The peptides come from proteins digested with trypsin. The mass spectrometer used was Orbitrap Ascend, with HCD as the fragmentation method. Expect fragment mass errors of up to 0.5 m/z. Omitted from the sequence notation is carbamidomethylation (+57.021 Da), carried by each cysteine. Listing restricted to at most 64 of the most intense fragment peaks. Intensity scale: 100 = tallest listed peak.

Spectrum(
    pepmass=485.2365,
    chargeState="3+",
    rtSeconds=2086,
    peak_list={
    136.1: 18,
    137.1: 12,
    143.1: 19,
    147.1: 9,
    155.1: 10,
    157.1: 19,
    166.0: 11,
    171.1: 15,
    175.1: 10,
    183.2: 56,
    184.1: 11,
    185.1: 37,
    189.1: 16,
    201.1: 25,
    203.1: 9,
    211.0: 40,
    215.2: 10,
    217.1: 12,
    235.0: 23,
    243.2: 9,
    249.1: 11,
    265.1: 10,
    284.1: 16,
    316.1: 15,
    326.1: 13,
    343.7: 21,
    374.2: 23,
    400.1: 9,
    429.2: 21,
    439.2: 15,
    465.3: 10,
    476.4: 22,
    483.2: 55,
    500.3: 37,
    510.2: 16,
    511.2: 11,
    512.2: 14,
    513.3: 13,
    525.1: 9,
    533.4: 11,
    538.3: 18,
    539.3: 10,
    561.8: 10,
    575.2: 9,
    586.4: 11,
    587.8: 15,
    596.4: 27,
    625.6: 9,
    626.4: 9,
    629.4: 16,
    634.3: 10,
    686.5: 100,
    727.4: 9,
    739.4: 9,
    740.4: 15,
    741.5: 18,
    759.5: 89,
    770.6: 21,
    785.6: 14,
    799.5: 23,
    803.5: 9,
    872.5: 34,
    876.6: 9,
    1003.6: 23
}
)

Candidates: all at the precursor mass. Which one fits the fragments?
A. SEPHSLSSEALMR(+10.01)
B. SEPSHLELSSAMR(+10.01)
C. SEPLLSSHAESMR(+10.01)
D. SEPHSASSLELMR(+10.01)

It is A, SEPHSLSSEALMR(+10.01). b and y ions with a match: 12 for A, 7 for B, 4 for C and 8 for D.

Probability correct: 0.99
Labelled peaks: 185.1 = y1, 316.1 = y2, 429.2 = y3, 215.2 = y3(2+), 500.3 = y4, 629.4 = y5, 803.5 = y7, 1003.6 = y9, 217.1 = b2, 326.1 = b6(2+), 483.2 = y4-NH3, 626.4 = b12-H2O(2+), 189.1 = a2, 510.2 = a5